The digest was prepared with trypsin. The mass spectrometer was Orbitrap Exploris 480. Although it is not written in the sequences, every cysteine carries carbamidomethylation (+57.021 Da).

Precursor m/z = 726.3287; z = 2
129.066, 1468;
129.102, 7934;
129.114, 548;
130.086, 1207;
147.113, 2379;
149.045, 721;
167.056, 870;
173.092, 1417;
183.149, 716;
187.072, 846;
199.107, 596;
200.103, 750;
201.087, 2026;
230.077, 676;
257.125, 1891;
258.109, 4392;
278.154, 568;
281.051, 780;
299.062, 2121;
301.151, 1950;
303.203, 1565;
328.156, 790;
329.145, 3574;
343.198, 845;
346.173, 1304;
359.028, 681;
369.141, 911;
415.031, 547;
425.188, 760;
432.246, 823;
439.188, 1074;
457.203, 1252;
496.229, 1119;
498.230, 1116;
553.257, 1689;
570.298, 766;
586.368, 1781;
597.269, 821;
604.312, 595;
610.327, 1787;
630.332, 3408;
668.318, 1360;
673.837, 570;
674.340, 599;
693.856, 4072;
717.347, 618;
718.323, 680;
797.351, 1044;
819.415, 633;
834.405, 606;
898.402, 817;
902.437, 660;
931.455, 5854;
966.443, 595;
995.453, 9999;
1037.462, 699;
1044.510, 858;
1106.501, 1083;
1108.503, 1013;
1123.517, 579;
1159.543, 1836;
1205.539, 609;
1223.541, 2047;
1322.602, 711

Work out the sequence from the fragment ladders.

The neutral mass calculated from the precursor m/z 726.3287 and charge 2+ is 1450.643 Da.

The y-ion series, read from the C-terminus, with a start of 19.018 (water plus a proton):
y1 147.113: +128.095 = K
y2 278.154: +131.041 = M
y3 425.188: +147.034 = M(+15.99)
y4 496.229: +71.041 = A
y5 597.269: +101.040 = T
y6 668.318: +71.049 = A
y7 797.351: +129.033 = E
y8 898.402: +101.051 = T
y9 995.453: +97.051 = P
y10 1123.517: +128.064 = Q
Going from the last y ion to the whole peptide (MH+): 328.13 = a gap (residues unknown)

b series, N-terminal end first, starting from the mass of a proton (1.007):
b2 201.087: +200.080 = possibly A + E
b3 258.109: +57.022 = G
b4 329.145: +71.036 = A
b5 457.203: +128.058 = Q

So far the sequence reads [gap 200.080]GAQPTEATAM[+15.9949]MK, with masses in place of the unread parts.

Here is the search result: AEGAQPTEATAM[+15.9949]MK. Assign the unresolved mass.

- AE: calculated 200.080, observed 200.080
Whole peptide: calculated 1450.643 Da, measured 1450.643.

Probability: 90%
Also possible: AEGAQPTEATAMM[+15.9949]K (confidence 5%)
Marked peaks (first sequence): 995.453: y9, 129.102: y1-H2O, 931.455: y9-CH4SO, 258.109: b3, 329.145: b4, 147.113: y1, 201.087: b2, 301.151: a4, 257.125: int(GAQ), 553.257: y10-H2O²⁺, 173.092: a2, 668.318: y6, 457.203: b5, 130.086: y1-NH3, 496.229: y4, 498.230: y9²⁺, 1106.501: y10-NH3, 439.188: b5-H2O, 797.351: y7, 597.269: y5, 898.402: y8, 425.188: y3, 834.405: y8-CH4SO, 604.312: y6-CH4SO, 1123.517: y10, 278.154: y2
Likely co-fragmented peptide: KVDAAM[+15.9949]CNIEGVK (2+), giving 303.203: y3, 343.198: b3, 432.246: y4, 966.443: y8, 1223.541: y11, 1322.602: y12